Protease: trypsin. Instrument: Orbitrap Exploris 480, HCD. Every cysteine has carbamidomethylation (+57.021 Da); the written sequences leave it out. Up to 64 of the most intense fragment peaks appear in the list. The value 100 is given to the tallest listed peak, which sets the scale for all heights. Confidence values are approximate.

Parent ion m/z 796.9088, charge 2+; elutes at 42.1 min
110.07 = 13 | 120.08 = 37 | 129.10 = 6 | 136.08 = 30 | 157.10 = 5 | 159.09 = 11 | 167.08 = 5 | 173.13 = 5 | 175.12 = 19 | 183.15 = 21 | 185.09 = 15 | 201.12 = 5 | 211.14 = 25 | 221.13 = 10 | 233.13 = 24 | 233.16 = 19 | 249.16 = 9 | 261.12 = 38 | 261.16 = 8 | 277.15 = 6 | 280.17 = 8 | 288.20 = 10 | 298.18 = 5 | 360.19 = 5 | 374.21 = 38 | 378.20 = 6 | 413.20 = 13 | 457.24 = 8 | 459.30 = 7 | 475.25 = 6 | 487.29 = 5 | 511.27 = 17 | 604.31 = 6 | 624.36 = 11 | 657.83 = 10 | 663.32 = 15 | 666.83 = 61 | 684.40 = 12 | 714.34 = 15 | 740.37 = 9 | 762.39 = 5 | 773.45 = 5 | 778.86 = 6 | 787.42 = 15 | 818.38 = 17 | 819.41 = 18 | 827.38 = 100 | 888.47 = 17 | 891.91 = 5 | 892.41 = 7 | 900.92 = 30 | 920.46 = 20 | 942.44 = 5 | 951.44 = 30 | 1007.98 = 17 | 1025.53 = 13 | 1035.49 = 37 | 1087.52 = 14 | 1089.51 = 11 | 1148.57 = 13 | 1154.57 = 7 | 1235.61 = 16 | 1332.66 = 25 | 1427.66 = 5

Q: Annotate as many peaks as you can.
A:
- y1, 175.12
- y6, 663.32
- y7, 762.39
- y8, 819.41
- y9, 920.46
- y10, 1035.49
- y11, 1148.57
- y12, 1235.61
- y13, 1332.66
- y13++, 666.83
- y14++, 740.37
- b2, 261.16
- y13-H2O++, 657.83
- a2, 233.16
- internal-PSI-H2O, 280.17
- internal-PSI, 298.18
- internal-PSID, 413.20
- Imm-F, 120.08

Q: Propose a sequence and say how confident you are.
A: IFPSIDTGVCAASVR
Confidence: confident